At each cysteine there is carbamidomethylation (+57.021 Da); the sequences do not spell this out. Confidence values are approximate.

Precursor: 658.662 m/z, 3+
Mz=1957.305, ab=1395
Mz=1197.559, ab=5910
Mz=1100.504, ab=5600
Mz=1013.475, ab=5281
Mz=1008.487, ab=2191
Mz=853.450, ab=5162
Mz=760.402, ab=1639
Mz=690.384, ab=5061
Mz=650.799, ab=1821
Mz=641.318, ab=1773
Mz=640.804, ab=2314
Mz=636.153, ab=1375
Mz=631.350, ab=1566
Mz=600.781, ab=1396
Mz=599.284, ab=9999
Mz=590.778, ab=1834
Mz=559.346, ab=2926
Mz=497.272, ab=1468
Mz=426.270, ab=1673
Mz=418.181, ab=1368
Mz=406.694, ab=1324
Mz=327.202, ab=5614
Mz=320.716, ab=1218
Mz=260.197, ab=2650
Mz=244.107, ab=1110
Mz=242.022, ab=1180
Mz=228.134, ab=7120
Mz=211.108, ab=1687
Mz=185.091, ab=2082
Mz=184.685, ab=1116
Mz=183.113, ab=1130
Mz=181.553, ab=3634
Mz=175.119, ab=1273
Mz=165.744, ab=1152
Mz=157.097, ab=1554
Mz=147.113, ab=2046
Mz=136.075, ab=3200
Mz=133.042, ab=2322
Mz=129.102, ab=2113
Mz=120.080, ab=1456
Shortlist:
#1 LNVVYSTPSCYMEAVLK (high, 99%)
Mods: only the fixed ones; Formula: C88H140N20O27S2; Backbone bonds with an ion: 11 of 16; From protein: Alpha-mannosidase (A0A0K2U4U2); Position in protein: 312-328
Interpreted peaks:
mz,ion
147.113,y1 +K
260.197,y2 +L
559.346,y5 +EAV
690.384,y6 +M
853.450,y7 +Y
1013.475,y8 +C
1100.504,y9 +S
1197.559,y10 +P
599.284,y10²⁺
228.134,b2 +LN
327.202,b3 +V
426.270,b4 +V
129.102,y1-H2O
640.804,y11-H2O²⁺
211.108,b2-NH3
157.097,int PS-CO
185.091,int PS
133.042,immonium C(cam)
136.075,immonium Y

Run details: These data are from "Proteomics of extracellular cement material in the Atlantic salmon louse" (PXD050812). Sample organism: Lepeophtheirus salmonis. Experimental condition: material: cement (egg string material); time: adult female; extract: SDS-PAGE gel band at 100 kDa. Proteins were proteolysed with trypsin. For these measurements the instrument was Orbitrap Eclipse and fragmentation was done by HCD.